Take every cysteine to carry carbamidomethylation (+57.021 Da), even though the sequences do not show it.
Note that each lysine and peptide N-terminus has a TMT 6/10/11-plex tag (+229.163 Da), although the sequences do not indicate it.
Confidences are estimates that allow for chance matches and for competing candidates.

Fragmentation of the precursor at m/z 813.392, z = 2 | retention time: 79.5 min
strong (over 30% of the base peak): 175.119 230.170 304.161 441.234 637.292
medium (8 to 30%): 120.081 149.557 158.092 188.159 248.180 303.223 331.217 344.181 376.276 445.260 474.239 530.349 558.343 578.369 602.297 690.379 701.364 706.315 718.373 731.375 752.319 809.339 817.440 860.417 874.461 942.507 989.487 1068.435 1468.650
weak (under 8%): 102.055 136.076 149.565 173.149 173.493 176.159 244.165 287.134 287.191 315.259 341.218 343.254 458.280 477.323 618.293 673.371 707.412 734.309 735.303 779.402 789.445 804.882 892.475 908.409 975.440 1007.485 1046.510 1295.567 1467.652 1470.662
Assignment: TNLCVGN[Deamidated]GFEER
Probability: 99%
Calculated mass: 1624.7718 Da
Precursor neutral mass: 1624.769 Da
Residues whose order the peaks leave open: F9-E10
Ion assignments:
175.119 y1
304.161 y2
637.292 y5
752.319 y6
809.339 y7
908.409 y8
1068.435 y9
1295.567 y11
331.217 b1
445.260 b2
558.343 b3
718.373 b4
817.440 b5
874.461 b6
989.487 b7
1046.510 b8
158.092 y1-NH3
287.134 y2-NH3
734.309 y6-H2O
303.223 a1
530.349 a3
690.379 a4
789.445 a5
804.882 precursor-NH3 2+
102.055 Imm-E
120.081 Imm-F
230.170 whole tag

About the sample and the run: The sample is from Sus scrofa domesticus. Sample details: strain: Large White; material: myocardial tissue. Proteins were proteolysed with trypsin. The peptide ions were fragmented by HCD; the mass spectrometer was Orbitrap Fusion.